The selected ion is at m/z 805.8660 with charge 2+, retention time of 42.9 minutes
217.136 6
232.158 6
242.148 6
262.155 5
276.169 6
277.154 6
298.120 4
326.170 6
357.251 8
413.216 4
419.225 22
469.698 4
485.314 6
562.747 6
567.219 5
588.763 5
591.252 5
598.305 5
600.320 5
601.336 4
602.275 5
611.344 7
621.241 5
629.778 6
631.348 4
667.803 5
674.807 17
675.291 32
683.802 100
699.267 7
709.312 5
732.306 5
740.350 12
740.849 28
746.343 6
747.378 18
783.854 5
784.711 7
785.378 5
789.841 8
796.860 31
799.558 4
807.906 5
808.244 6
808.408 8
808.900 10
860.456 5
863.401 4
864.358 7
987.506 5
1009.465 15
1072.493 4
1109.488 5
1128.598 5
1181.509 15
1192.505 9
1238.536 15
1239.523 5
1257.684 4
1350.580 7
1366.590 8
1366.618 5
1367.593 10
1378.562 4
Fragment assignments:
mz,ion
419.225,y5
747.378,y8 +RGD
1009.465,y10 +FD
562.747,y11(2+) +D
1181.509,y12 +G
591.252,y12(2+)
1238.536,y13 +G
1366.590,y14 +Q
683.802,y14(2+)
740.350,y15(2+) +I
864.358,b8
1192.505,b11 +RGD
1350.580,b13 +GT
674.807,y14-H2O(2+)
675.291,y14-NH3(2+)
732.306,b7-NH3
217.136,a2
796.860,precursor-H2O(2+)
242.148,int IQ
1367.593,y14 iso1
Proposed peptide: MIQGGDFDRGDGTGGK
P(correct): 0.99
Alternatives: none in contention
Modifications: none
Cleavages seen: 9 of 15
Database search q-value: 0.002

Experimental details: The sample was prepared from Adineta vaga. The digesting enzyme was trypsin. The mass spectrometer was timsTOF Pro.